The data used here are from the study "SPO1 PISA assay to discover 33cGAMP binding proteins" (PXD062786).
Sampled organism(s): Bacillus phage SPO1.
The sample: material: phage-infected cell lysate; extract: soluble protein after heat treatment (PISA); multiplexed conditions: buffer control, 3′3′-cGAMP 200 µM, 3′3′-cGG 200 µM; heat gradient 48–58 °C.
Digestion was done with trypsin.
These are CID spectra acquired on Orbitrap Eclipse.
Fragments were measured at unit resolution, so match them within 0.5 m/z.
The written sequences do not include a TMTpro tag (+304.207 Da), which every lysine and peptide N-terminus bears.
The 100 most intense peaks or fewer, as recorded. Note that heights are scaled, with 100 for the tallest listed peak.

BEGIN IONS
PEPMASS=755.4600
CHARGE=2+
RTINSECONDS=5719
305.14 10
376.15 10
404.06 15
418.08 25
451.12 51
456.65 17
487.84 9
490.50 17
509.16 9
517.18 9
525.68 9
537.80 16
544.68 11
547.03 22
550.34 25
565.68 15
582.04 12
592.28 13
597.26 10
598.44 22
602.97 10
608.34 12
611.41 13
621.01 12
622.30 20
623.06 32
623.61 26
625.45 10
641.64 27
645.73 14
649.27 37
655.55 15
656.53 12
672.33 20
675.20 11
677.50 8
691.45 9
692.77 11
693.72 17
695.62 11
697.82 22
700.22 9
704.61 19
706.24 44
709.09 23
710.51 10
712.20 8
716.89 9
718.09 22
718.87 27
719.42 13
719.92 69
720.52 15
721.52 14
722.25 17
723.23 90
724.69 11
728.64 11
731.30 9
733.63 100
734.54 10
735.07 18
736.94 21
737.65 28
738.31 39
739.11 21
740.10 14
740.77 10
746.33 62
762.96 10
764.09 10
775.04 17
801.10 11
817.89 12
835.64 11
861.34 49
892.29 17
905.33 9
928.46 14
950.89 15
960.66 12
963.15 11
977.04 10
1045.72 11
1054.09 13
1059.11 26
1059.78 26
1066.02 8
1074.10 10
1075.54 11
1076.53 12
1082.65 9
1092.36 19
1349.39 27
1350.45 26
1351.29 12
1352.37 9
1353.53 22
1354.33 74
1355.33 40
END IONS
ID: IEAGADVVK
Confidence: 99%
Mods: only the fixed ones
Theoretical neutral mass: 1508.9059 Da
Explained intensity: 13%
Observed mass: 1508.905 Da
Order not shown by the fragments: E2-A3, A5-D6
Matched peaks:
| m/z | ion |
|---|---|
| 418.08 | b1 |
| 451.12 | y1 |
| 547.03 | b2 or y8^2+ |
| 550.34 | y2 |
| 649.27 | y3 |
| 675.20 | b4 |
| 861.34 | b6 |
| 892.29 | y6 |
| 1092.36 | y8 |